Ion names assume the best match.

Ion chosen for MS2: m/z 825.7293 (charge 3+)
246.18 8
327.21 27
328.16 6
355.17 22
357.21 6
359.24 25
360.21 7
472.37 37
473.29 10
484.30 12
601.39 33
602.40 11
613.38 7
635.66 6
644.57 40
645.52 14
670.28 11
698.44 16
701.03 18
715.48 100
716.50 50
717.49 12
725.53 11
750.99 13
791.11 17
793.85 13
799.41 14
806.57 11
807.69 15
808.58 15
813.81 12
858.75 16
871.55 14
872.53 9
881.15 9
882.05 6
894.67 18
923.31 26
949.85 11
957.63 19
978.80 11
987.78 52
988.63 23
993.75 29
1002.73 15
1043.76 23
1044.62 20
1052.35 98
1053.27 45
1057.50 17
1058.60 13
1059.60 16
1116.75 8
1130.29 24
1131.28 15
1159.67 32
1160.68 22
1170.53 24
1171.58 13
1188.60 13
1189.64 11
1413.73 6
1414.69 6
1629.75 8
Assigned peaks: 715.48 [y6]; 1052.35 [y17 2+]; 987.78 [y16 2+]; 644.57 [y11 2+]; 472.37 [y4]; 601.39 [y5]; 1159.67 [y10]; 923.31 [y15 2+]; 359.24 [y3]; 1170.53 [b10-H2O]; 1130.29 [y19 2+]; 1160.68 [y10 iso1]; 355.17 [b4-H2O]; 1044.62 [y9]; 957.63 [y8]; 701.03 [y12 2+]; 1057.50 [b9-H2O]; 698.44 [y6-NH3]; 858.75 [y14 2+]; 1002.73 [b17 2+]; 793.85 [y13 2+]; 750.99 [b13-H2O 2+]; 1058.60 [b9-H2O iso1]; 1188.60 [b10]; 1171.58 [b10-H2O iso1]; 484.30 [b5-H2O]; 1189.64 [b10 iso1]; 602.40 [y5 iso1]; 473.29 [y4 iso1]; 881.15 [b15 2+]; 1629.75 [b14-H2O]; 613.38 [b6-H2O]; 360.21 [y3 iso1]; 1414.69 [b12-NH3]; 1413.73 [b12-H2O]
Putative IDs:
1) ESGVEEEEE(+57.02)LKDSEINEILAR: 60%
2) ESGVEE(+57.02)EEELKDSEINEILAR: 5%
The peaks do not settle the modification site.

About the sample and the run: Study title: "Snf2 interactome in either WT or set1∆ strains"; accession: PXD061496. Sampled organism(s): Saccharomyces cerevisiae. The sample: material: Snf2-GFP affinity purification; extract: GFP nanobody pull-down, in-gel trypsin digest. The proteins underwent trypsin digestion. Instrument: Orbitrap Fusion. The fragment scans are low resolution (about ±0.5 m/z).